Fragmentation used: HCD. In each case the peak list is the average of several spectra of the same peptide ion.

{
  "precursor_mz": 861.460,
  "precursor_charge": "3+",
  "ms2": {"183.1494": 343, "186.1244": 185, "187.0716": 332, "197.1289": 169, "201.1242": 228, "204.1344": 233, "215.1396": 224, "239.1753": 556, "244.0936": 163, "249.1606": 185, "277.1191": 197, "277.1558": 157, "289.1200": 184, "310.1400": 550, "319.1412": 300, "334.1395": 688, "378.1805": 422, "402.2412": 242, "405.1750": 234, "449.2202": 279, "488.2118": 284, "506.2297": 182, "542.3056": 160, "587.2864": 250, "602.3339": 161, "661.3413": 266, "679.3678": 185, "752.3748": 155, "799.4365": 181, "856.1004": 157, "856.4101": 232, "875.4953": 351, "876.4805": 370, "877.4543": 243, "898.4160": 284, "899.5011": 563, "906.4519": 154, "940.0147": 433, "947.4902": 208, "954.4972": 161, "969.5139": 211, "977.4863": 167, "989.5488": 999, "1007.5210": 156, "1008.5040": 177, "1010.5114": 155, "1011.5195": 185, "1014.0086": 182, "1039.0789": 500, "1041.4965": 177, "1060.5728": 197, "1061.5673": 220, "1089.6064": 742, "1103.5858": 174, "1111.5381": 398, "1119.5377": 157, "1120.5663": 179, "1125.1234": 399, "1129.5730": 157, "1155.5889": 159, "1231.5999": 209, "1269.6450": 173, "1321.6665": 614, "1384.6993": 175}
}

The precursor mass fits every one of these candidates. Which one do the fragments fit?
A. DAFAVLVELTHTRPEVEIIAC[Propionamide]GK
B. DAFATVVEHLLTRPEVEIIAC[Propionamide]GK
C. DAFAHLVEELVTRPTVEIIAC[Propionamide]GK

B, i.e. DAFATVVEHLLTRPEVEIIAC[Propionamide]GK. Totals of matched b and y ions: 10 for A, 15 for B and 9 for C.

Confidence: high, 99%
Annotation: 204.13 [y2]; 378.18 [y3]; 449.22 [y4]; 1129.57 [y10]; 875.50 [y15++]; 940.01 [y16++]; 989.55 [y17++]; 1039.08 [y18++]; 1089.61 [y19++]; 1125.12 [y20++]; 799.44 [y21+++]; 187.07 [b2]; 334.14 [b3]; 405.18 [b4]; 506.23 [b5]; 954.50 [b17++]; 186.12 [y2-H2O]; 488.21 [b5-H2O]; 587.29 [b6-H2O]